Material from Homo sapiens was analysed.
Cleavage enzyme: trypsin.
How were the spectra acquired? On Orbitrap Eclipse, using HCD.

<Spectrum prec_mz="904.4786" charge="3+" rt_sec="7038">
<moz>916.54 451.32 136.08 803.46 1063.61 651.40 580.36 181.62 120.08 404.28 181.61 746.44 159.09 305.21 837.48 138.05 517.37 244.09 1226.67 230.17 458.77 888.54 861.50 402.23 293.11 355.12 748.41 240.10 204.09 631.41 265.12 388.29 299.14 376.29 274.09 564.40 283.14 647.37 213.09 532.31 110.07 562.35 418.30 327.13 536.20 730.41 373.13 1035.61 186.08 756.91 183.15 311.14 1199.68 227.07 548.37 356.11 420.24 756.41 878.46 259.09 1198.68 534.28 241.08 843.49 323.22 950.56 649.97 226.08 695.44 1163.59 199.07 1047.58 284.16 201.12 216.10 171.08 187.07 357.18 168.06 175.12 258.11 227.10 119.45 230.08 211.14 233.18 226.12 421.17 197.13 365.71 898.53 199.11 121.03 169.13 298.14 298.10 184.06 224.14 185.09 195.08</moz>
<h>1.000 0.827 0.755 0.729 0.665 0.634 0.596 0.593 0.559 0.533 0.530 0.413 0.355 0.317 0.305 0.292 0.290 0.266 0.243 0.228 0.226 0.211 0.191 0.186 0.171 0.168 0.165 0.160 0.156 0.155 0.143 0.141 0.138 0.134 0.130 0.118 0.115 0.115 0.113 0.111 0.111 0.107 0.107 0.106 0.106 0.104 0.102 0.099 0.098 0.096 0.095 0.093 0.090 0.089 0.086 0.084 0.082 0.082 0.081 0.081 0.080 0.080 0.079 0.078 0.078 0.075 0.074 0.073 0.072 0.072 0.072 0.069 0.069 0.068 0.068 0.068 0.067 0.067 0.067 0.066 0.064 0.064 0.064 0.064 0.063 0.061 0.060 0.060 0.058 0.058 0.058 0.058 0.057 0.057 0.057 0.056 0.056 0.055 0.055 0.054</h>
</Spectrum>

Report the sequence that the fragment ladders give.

The neutral mass of the precursor (m/z 904.4786, 3+) is 2710.414 Da.

In the y series, reading runs from the C-terminus and begins at water plus a proton (19.018):
y1 451.32: +432.30 = K(+304.21)
y2 580.36: +129.04 = E
y3 651.40: +71.04 = A
y4 837.48: +186.08 = W
y5 950.56: +113.08 = L/I
Remainder from the last y ion to MH+: 1760.86 = a stretch that the mass alone does not identify

b ions in order from the N-terminus, measured from a proton (1.007):
b1 404.28: +403.27 = V with the terminal +304.21
b2 517.37: +113.09 = L/I
b3 631.41: +114.04 = N
b4 746.44: +115.03 = D
b5 803.46: +57.02 = G
b6 916.54: +113.08 = L/I
b7 1063.61: +147.07 = F
b8 1226.67: +163.06 = Y

The complement of y 950.56 lies 535.20 from b 1226.67: a stretch that the mass alone does not identify

Result: (tmtpro)-VLNDGLFY[gap 535.20]LWAEK(tmtpro), incomplete where a mass is shown. Leu and Ile weigh the same, so both are written L.

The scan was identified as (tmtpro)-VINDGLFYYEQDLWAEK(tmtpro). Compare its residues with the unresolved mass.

535.20: YEQD, 535.191 by calculation
Its calculated mass is 2710.414 Da, and the precursor gives 2710.414.

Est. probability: 0.99
Peak identities: 916.54 = b6; 451.32 = y1; 136.08 = imm. Y; 803.46 = b5; 1063.61 = b7; 651.40 = y3; 580.36 = y2; 120.08 = imm. F; 404.28 = b1; 746.44 = b4; 159.09 = imm. W; 305.21 = tag ion; 837.48 = y4; 517.37 = b2; 244.09 = internal-QD; 1226.67 = b8; 888.54 = a6; 293.11 = internal-YE; 355.12 = internal-EQD-H2O; 240.10 = internal-EQ-H2O; 631.41 = b3; 265.12 = internal-YE-CO; 299.14 = internal-YY-CO; 376.29 = a1; 283.14 = internal-FY-CO; 562.35 = y2-H2O; 327.13 = internal-YY; 536.20 = internal-YEQD; 373.13 = internal-EQD; 1035.61 = a7; 311.14 = internal-FY; 1199.68 = a8 isotope; 1198.68 = a8; 950.56 = y5; 1047.58 = y6-H2O; 216.10 = internal-QD-CO; 357.18 = internal-QDL; 258.11 = internal-EQ; 230.08 = internal-ND; 421.17 = internal-YEQ; 898.53 = b6-H2O